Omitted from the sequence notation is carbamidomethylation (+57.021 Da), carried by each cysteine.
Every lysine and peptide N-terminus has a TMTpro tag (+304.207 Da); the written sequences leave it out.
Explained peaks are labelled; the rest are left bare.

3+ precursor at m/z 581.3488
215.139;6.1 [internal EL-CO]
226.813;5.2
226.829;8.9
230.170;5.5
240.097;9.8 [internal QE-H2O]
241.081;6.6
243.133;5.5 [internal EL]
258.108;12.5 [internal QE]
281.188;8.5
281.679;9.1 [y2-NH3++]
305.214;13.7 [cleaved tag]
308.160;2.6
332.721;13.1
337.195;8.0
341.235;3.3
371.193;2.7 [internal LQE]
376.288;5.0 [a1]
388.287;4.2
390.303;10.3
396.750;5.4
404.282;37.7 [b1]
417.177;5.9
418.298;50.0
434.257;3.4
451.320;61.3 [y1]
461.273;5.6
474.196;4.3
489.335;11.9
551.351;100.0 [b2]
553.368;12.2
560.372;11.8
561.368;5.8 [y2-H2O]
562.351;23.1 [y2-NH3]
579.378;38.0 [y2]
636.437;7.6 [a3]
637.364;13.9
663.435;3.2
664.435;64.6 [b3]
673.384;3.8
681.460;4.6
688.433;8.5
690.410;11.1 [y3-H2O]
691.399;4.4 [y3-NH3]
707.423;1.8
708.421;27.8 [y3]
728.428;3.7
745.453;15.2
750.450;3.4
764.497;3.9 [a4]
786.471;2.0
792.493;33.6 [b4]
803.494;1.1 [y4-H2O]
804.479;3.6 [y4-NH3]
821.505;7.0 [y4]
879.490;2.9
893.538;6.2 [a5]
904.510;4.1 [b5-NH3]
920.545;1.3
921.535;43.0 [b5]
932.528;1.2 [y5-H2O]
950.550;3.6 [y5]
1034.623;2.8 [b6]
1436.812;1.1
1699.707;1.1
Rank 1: VFLQELEQK (prob. 99%)
Modifications: only the fixed ones; Formula: C68[13C]14H134N14[15N]4O22; Cleavages seen: 8 of 8; Species: Bdellovibrio bacteriovorus; Neutral mass: 1741.025 Da; Order not shown by the fragments: none

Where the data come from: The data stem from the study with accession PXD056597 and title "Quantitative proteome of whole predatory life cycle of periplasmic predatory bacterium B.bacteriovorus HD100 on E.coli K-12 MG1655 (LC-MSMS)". The sample derives from Bdellovibrio bacteriovorus HD100. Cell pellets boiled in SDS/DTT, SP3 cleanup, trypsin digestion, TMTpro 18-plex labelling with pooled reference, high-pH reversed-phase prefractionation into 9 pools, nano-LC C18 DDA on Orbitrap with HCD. Recorded for this sample: strain: HD100 and K-12 MG1655; material: cell pellet; genotype: wild type; medium: Ca/HEPES buffer. Digestion enzyme: trypsin. Data acquired on Orbitrap Fusion Lumos.